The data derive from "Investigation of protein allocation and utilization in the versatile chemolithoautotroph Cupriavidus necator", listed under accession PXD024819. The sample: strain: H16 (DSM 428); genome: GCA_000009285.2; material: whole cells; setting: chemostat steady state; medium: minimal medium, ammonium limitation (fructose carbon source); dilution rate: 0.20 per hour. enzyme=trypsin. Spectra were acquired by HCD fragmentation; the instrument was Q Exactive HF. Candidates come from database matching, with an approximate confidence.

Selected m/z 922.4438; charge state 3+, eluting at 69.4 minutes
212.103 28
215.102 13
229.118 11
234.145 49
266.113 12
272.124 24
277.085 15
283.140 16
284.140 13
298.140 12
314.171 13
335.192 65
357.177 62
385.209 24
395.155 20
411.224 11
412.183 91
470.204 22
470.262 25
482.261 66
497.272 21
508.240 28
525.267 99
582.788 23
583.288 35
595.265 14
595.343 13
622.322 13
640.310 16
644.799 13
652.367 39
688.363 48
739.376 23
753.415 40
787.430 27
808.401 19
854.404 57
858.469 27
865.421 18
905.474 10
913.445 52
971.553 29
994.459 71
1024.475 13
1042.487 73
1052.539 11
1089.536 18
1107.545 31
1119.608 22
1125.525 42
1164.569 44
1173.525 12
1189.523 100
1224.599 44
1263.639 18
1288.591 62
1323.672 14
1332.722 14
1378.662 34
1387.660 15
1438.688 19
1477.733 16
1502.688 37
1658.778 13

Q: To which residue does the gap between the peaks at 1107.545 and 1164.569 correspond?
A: Measured gap 57.024 versus residue mass 57.021: a match to glycine (G).

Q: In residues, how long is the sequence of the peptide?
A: Its length is 25 residues.

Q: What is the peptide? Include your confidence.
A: NPAELPWGELGVDVVM[Oxidation]EC[Carbamidomethyl]TGLFTSK
How sure: 99%

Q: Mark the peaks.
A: 212.103 b2, 215.102 int(VD), 234.145 y2, 266.113 b3-NH3, 272.124 int(GVD), 277.085 int(M[Oxidation]E), 283.140 b3, 284.140 int(PW), 298.140 int(PAE), 314.171 int(AEL), 335.192 y3, 357.177 int(GELG), 385.209 int(LGVD), 395.155 b4-NH3, 411.224 int(PAEL), 412.183 b4, 470.204 int(PWGE), 482.261 y4, 497.272 a5, 508.240 b5-NH3, 525.267 b5, 583.288 int(PWGEL), 595.265 y10++, 595.343 y5, 622.322 b6, 640.310 int(PWGELG), 644.799 y11++, 652.367 y6, 753.415 y7, 808.401 b7, 865.421 b8, 913.445 y8, 994.459 b9, 1024.475 y9-H2O, 1042.487 y9, 1089.536 b10-H2O, 1107.545 b10, 1125.525 y10-CH4SO, 1164.569 b11, 1189.523 y10, 1224.599 y11-CH4SO, 1263.639 b12, 1288.591 y11, 1378.662 b13, 1387.660 y12, 1438.688 y13-CH4SO, 1477.733 b14, 1502.688 y13, 1658.778 y15

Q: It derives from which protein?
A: Glyceraldehyde-3-phosphate dehydrogenase, chromosomal (cbbGC, P50321), residues 82 to 106; the same sequence is also encoded elsewhere (other genes: 1).

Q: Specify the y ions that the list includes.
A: y2, y3, y4, y5, y6, y7, y8, y9, y10, y11, y12, y13 and y15.

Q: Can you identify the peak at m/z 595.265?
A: m/z 595.265: y10++, the last 10 residues (MECTGLFTSK), charge 2+.

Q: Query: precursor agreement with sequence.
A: With a calculated m/z of 922.4435, the error comes to +0.3 ppm.